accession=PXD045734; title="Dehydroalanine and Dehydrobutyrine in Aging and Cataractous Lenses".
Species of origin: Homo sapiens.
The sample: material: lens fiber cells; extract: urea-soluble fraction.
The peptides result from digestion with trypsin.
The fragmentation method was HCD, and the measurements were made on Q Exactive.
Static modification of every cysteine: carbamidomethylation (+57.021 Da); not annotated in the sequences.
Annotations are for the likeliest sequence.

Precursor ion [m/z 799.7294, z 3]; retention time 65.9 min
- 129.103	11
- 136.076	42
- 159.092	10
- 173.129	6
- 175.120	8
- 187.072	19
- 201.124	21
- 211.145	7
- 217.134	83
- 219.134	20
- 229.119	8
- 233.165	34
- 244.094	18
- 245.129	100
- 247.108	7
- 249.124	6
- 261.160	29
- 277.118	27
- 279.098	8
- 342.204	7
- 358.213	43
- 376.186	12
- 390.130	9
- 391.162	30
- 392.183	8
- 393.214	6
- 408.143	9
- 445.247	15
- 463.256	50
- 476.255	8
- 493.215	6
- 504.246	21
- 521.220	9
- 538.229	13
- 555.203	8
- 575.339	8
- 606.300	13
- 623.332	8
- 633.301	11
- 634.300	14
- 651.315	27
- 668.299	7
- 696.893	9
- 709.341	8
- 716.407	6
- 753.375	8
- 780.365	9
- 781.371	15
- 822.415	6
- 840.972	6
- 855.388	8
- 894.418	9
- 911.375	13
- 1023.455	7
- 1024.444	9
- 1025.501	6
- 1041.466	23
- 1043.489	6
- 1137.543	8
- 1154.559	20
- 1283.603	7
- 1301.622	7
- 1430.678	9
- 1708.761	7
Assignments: 245.129 int. PF, 217.134 int. PF-28, 463.256 y4, 358.213 int. LPF, 136.076 imm Y, 233.165 a2, 391.162 int. FDQ, 261.160 b2, 277.118 int. FE, 651.315 b5, 1041.466 b9, 201.124 y2-18, 504.246 b4, 1154.559 b10, 219.134 y2, 187.072 int. GE, 244.094 int. DQ, 445.247 y4-18, 538.229 int. FDQF, 376.186 b3, 633.301 b5-18, 390.130 int. EYD-18, 780.365 b6-18, 1024.444 b9-17, 1430.678 b12, 408.143 int. EYD, 279.098 int. YD, 229.119 int. DL, 392.183 int. YDL, 1023.455 b9-18, 211.145 int. LP, 1708.761 b14, 1283.603 b11-18, 342.204 int. DLL, 1301.622 b11, 249.124 int. FE-28
Peptide matches:
  LFDQFFGEGLFEYDLLPFLS, secure
PTMs: none
Error: +2.0 ppm
Share of listed intensity explained: 76%
Cleavages seen: 11 of 19
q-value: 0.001
Specificity: one end was not made by the enzyme